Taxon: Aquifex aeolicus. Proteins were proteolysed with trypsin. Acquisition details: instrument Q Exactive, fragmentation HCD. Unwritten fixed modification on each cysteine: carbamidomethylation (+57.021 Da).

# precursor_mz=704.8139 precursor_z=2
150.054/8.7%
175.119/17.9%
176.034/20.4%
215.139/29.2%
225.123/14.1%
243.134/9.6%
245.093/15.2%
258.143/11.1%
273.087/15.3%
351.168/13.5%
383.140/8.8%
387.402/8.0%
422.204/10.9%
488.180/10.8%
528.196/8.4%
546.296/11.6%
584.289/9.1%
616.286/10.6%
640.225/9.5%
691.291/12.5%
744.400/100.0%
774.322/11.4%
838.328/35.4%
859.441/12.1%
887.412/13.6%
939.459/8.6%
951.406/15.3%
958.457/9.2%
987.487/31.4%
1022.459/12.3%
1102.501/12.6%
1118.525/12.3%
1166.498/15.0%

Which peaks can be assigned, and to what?
y_1 = 175.119, a_2 = 215.139, b_2-H2O = 225.123, b_2 = 243.134, internal-LGS = 258.143, y_5 = 691.291, y_6-CH4SO = 774.322, y_6 = 838.328, y_7-CH4SO = 887.412, y_7 = 951.406, y_10-CH4SO = 1102.501, y_10 = 1166.498

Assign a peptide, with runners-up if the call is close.
ELGSAIM[+15.9949]EEEER (confidence 0.99)